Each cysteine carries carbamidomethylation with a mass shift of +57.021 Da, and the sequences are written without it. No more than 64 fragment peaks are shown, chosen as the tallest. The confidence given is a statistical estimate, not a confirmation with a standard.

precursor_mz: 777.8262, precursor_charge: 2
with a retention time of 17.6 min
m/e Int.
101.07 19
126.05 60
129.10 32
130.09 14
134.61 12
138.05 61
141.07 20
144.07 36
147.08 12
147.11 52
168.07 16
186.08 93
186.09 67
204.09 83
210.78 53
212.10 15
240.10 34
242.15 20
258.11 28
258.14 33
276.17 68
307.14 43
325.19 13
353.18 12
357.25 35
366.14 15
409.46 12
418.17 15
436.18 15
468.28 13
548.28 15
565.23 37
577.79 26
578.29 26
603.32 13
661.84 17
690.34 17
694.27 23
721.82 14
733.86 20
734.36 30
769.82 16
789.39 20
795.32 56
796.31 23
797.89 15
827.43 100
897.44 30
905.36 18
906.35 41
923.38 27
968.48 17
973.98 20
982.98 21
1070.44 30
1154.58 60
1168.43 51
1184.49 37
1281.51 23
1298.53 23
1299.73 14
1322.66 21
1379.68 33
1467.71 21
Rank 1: ANANNFQTEEECK
Conf.: 0.99
Modifications: only the fixed ones
Calculated monoisotopic mass: 1553.6416 Da
Precursor error: -2.4 ppm
Intensity explained: 31%
Backbone bonds with an ion: 11 of 12
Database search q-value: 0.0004
From protein: BPTI/Kunitz domain-containing protein-like (LOC116302195, A0A6P8IKU1)
Location: 144-156
Neutral mass: 1553.638 Da
Peptide ends: one end was not made by the enzyme
Assignments: 101.07 imm(Q), 129.10 y1-H2O, 130.09 y1-NH3, 147.11 y1, 186.09 b2, 240.10 b3-NH3, 307.14 y2, 418.17 y3-H2O, 436.18 y3, 565.23 y4, 694.27 y5, 795.32 y6, 905.36 y7-H2O, 906.35 y7-NH3, 923.38 y7, 1070.44 y8, 1184.49 y9, 1281.51 y10-NH3, 1298.53 y10

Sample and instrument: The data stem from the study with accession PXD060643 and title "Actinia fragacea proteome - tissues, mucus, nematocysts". The sample comes from Actinia fragacea. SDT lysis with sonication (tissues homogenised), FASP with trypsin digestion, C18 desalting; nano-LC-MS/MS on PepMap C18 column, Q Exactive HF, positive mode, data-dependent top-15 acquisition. Recorded for this sample: extract: SDT buffer protein extract, trypsin digest. Digestion enzyme: trypsin. Instrument = Q Exactive HF; fragmentation = HCD.